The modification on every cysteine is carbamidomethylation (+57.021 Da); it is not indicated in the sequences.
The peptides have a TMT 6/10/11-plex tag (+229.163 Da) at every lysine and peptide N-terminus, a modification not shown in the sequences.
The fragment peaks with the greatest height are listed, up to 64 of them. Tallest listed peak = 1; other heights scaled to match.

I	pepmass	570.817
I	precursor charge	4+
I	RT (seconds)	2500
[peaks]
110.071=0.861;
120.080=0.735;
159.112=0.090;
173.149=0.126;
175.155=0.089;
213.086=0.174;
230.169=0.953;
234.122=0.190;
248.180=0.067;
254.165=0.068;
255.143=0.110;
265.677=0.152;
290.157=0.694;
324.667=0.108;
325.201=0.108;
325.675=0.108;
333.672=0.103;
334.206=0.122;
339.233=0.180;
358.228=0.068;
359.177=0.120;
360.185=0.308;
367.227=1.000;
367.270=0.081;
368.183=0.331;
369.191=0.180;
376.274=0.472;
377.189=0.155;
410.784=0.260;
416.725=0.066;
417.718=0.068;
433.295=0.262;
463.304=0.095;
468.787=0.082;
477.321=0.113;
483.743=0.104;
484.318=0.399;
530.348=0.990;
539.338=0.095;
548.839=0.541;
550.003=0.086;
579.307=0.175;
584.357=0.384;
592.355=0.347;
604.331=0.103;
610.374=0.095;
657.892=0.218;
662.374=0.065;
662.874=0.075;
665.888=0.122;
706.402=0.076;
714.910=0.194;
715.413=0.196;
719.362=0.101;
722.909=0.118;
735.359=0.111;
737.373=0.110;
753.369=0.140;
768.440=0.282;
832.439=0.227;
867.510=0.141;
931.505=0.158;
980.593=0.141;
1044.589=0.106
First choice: HPDSSVNFAEFSKK - probable; or HPDASVNFSEFSKK - unlikely
More than one sequence is compatible with the scan.
PTMs: only the fixed ones | Chemical formula: C95[13C]12H165N22[15N]3O29 | Explained intensity: 60% | Species: Mus musculus
Ion assignments (first sequence): 110.07: H immonium, 120.08: F immonium, 213.09: internal PD, 230.17: tag ion, 290.16: b3++, 324.67: b4-H2O++, 333.67: b4++, 339.23: a1, 367.23: b1, 367.27: y2++, 368.18: b5-H2O++, 376.27: y1, 377.19: b5++, 410.78: y3++, 417.72: b6-H2O++, 483.74: b7++, 484.32: y4++, 548.84: y5++, 579.31: b3, 584.36: y6++, 657.89: y7++, 706.40: y8-NH3++, 714.91: y8++, 715.41: y8++ M+1, 735.36: b5-H2O, 753.37: b5

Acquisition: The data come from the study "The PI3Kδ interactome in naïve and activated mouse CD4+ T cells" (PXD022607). Taxonomy: Mus musculus. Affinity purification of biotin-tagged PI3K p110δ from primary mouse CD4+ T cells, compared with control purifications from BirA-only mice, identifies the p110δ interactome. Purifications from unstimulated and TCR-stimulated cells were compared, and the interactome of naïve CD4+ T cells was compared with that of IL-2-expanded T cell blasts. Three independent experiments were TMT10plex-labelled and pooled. Sample details: material: CD4+ T cell blasts; extract: streptavidin affinity purification; mixed: p110δ-AviTag vs control pull-down, unstimulated vs TCR-stimulated. Proteolytic enzyme: trypsin. The instrument in this experiment was Q Exactive Plus; ions were fragmented by HCD.